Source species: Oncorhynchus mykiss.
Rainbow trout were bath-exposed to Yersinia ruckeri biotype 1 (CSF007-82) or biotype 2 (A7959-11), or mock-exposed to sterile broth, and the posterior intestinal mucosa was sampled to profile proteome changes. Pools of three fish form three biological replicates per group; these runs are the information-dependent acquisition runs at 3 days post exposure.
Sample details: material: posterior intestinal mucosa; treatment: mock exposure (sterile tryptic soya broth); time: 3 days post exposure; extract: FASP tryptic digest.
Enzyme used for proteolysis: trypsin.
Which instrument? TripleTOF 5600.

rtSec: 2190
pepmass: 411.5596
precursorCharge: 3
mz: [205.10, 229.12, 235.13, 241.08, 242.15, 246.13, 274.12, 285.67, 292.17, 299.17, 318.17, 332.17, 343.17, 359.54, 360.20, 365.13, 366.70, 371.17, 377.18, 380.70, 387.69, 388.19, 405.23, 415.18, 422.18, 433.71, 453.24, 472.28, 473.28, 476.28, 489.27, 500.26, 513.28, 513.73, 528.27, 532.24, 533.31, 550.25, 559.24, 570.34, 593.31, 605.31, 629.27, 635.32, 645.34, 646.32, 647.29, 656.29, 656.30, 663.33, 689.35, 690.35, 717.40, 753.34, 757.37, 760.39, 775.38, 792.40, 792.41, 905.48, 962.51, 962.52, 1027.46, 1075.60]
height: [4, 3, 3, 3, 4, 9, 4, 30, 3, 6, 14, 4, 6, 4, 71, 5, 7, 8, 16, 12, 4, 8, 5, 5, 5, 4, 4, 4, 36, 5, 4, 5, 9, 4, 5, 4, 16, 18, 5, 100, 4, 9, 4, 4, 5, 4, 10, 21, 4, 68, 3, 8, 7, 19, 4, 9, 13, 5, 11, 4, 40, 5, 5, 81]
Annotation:
- y(5)+, 570.34
- y(3)+, 360.20
- b(5)+, 663.33
- y(4)+, 473.28
- y(5)++, 285.67
- b(4)+, 550.25
- b(6)++, 380.70
- b(6)+, 760.39
- y(3)-NH3+, 343.17
- INA internal, 299.17
- b(4)-H2O+, 532.24
- b(5)-NH3+, 646.32
- b(5)++, 332.17
- b(2)+, 292.17
Leading candidate: YKEELPINAR
Certainty: 99%
Mods: none | Monoisotopic mass: 1231.6561 Da | Error: +0.7 ppm | Explained intensity: 46% | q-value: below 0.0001 | Order taken from the database: Y1-K2, N8-R10
Likely co-fragmented peptide: GFC[+57.0215]LPPHC[+57.0215]SR/3 at m/z 410.85, with b(2)+ 205.10, y(3)+ 422.18, y(4)+ 559.24, y(5)+ 656.29, y(6)+ 753.34